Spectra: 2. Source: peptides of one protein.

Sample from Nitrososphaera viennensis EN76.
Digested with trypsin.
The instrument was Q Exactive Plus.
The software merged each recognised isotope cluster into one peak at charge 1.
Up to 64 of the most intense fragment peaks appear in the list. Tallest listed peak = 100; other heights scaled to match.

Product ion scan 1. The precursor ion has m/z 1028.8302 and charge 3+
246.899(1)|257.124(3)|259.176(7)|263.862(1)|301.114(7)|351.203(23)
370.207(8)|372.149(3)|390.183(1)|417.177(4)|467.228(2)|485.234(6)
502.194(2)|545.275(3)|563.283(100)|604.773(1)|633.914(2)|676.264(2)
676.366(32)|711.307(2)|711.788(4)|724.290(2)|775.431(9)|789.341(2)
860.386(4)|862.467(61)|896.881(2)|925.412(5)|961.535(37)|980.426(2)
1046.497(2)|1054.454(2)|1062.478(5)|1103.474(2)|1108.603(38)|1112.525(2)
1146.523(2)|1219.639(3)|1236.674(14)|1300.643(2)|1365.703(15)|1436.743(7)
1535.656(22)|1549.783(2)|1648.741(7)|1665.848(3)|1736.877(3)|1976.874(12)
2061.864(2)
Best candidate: IAGQDFYC(+57.02)KEHADLAEQFVSVLPDGFK 99%
Peak assignments:
m/z 257.124: internal-AGQ
m/z 301.114: internal-GQD
m/z 351.203: y3
m/z 370.207: b4
m/z 372.149: internal-AGQD
m/z 417.177: internal-PDGF
m/z 467.228: b5-H2O
m/z 485.234: b5
m/z 545.275: y5-H2O
m/z 563.283: y5
m/z 676.366: y6
m/z 775.431: y7
m/z 860.386: b15++
m/z 862.467: y8
m/z 961.535: y9
m/z 980.426: b17-NH3++
m/z 1062.478: b18++
m/z 1108.603: y10
m/z 1146.523: b20-H2O++
m/z 1219.639: y11-NH3
m/z 1365.703: y12
m/z 1436.743: y13
m/z 1535.656: b13
m/z 1648.741: b14
m/z 1976.874: b17

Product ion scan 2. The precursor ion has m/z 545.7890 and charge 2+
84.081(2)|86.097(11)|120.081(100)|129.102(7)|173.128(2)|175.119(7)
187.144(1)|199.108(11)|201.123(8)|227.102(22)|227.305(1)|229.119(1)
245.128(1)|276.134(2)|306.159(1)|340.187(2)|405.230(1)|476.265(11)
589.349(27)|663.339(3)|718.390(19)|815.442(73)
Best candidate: AGFPELAVMR 99%
Peak assignments:
m/z 86.097: Imm-L/I
m/z 120.081: Imm-F
m/z 175.119: y1
m/z 199.108: internal-PE-CO
m/z 227.102: internal-PE
m/z 245.128: internal-FP
m/z 276.134: b3
m/z 306.159: y2
m/z 340.187: internal-PEL
m/z 405.230: y3
m/z 476.265: y4
m/z 589.349: y5
m/z 718.390: y6
m/z 815.442: y7

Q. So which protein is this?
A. Acetylornithine aminotransferase (argD2, A0A060HFM6).

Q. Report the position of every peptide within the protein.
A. IAGQDFYCKEHADLAEQFVSVLPDGFK (87-113), AGFPELAVMR (171-180).

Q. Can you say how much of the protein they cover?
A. 37/410 residues (9%).